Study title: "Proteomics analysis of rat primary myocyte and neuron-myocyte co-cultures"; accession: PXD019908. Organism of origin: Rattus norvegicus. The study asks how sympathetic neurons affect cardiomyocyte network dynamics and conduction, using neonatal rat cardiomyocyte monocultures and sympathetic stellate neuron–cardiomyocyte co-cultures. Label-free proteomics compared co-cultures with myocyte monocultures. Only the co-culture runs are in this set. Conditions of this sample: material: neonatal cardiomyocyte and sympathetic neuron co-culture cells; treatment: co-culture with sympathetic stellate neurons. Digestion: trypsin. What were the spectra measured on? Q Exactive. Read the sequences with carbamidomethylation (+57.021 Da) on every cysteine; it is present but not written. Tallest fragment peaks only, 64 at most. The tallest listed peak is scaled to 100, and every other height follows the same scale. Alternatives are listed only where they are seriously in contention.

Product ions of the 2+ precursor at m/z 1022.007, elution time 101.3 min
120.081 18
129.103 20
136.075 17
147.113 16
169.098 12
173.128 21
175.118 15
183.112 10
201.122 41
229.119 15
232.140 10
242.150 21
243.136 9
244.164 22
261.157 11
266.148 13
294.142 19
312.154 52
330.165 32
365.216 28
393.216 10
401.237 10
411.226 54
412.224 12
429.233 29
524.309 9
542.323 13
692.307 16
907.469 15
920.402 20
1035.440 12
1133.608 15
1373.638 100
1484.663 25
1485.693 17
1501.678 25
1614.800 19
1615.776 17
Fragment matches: 175.118 is y1+; 232.140 is y2+; 692.307 is y6+; 920.402 is y8+; 1035.440 is y9+; 1373.638 is y12+; 1501.678 is y13+; 1614.800 is y14+; 229.119 is b2+; 330.165 is b3+; 429.233 is b4+; 542.323 is b5+; 1484.663 is y13-NH3+; 312.154 is b3-H2O+; 411.226 is b4-H2O+; 524.309 is b5-H2O+; 201.122 is a2+; 401.237 is a4+; 242.150 is int. IQ
First choice: EVTVIQPLQDVEAMEEGR, 0.99
Molecular formula: C86H143N23O32S
Monoisotopic mass: 2041.9990 Da
Matched intensity: 63%
Protein's organism: Rattus norvegicus
Neutral mass: 2041.999 Da